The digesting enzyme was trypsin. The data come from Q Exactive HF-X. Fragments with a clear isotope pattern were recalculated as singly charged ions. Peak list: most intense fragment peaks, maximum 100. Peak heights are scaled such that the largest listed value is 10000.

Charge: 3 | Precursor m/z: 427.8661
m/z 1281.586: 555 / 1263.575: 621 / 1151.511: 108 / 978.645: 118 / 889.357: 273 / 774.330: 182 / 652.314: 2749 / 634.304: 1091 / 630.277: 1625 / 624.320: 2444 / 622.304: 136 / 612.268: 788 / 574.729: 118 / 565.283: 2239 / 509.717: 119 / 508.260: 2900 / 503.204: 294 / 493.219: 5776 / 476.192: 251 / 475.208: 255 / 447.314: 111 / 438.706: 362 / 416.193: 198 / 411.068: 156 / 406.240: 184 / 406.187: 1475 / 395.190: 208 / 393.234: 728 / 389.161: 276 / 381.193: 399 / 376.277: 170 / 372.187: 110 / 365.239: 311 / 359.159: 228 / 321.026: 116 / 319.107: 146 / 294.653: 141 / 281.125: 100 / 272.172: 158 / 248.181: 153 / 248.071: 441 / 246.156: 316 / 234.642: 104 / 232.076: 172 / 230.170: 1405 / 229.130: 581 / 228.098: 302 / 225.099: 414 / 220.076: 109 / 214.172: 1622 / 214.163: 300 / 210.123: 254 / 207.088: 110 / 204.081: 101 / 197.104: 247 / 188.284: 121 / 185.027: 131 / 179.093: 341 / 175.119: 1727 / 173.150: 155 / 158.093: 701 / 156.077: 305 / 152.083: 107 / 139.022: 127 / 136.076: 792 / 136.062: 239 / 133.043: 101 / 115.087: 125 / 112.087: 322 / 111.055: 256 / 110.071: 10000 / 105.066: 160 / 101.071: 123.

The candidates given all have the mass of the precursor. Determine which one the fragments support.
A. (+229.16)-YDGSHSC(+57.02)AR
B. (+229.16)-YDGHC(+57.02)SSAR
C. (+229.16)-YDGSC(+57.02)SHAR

It's A: (+229.16)-YDGSHSC(+57.02)AR. Counting the matched b and y ions gives 14 for A, 9 for B and 10 for C.

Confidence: near certain
Annotation: 110.071 = immonium H | 112.087 = immonium R-NH3 | 133.043 = immonium C(cam) | 136.076 = immonium Y | 158.093 = y(1)-NH3 | 175.119 = y(1) | 197.104 = int SH-CO | 204.081 = int C(+57.02)A-CO | 207.088 = int SH-H2O | 220.076 = int SC(+57.02)-CO | 225.099 = int SH | 229.130 = y(2)-NH3 | 230.170 = tag ion | 232.076 = int C(+57.02)A | 246.156 = y(2) | 248.071 = int SC(+57.02) | 319.107 = int SC(+57.02)A | 359.159 = y(6)++ | 365.239 = a(1) | 389.161 = y(3)-NH3 | 393.234 = b(1) | 395.190 = b(5)++ | 406.187 = y(3) | 438.706 = b(6)++ | 475.208 = y(4)-H2O | 476.192 = y(4)-NH3 | 493.219 = y(4) | 508.260 = b(2) | 509.717 = b(7)-H2O++ | 565.283 = b(3) | 612.268 = y(5)-H2O | 624.320 = a(4) | 630.277 = y(5) | 634.304 = b(4)-H2O | 652.314 = b(4) | 774.330 = y(7) | 889.357 = y(8) | 1281.586 = prec